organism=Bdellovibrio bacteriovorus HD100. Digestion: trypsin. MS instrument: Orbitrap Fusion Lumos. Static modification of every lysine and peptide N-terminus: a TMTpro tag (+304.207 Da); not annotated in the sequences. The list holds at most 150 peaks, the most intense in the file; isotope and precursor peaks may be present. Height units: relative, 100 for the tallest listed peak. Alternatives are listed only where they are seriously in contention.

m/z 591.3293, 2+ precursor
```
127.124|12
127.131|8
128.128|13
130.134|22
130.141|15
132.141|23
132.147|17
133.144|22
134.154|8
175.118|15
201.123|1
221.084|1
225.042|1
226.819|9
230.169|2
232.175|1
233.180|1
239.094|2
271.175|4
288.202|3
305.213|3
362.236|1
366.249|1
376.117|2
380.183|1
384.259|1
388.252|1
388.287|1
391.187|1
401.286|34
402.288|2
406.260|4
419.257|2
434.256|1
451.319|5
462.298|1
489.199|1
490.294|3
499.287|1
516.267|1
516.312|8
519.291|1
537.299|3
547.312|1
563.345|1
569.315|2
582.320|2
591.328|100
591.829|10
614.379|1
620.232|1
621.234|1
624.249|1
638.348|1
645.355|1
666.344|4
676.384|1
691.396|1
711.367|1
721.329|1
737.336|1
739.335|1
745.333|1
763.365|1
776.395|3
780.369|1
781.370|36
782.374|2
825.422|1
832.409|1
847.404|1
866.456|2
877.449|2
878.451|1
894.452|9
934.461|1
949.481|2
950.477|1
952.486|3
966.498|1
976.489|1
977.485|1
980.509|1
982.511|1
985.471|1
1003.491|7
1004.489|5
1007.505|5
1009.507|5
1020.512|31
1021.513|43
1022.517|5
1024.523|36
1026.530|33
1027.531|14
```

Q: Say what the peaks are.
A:
m/z 175.118: y1
m/z 288.202: y2
m/z 401.286: y3
m/z 516.312: y4
m/z 645.355: y5
m/z 776.395: y6
m/z 406.260: b1
m/z 537.299: b2
m/z 666.344: b3
m/z 781.370: b4
m/z 894.452: b5
m/z 271.175: y2-NH3
m/z 384.259: y3-NH3
m/z 499.287: y4-NH3
m/z 380.183: y6-NH3(2+)
m/z 519.291: b2-H2O
m/z 763.365: b4-H2O
m/z 638.348: a3
m/z 866.456: a5
m/z 582.320: parent-H2O(2+)
m/z 591.328: parent(2+)
m/z 376.117: int MED
m/z 489.199: int MEDI
m/z 305.213: tag ion
m/z 127.124: tag reporter
m/z 127.131: tag reporter
m/z 128.128: tag reporter
m/z 130.134: tag reporter
m/z 130.141: tag reporter
m/z 132.141: tag reporter
m/z 132.147: tag reporter
m/z 133.144: tag reporter
m/z 134.154: tag reporter
m/z 402.288: y3 M+1
m/z 591.829: parent(2+) M+1
m/z 782.374: b4 M+1

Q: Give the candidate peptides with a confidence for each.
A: TMEDILR
Assignment confidence: 0.85
Alternatives: TMEDLLR (confidence 0.10)

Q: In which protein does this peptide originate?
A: Pyruvate kinase (pykA, Q6MLB5), residues 425 to 431.

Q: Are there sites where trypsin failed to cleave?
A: No, none.

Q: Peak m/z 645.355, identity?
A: m/z 645.355 = y5; the last 5 residues (EDILR), charge 1+.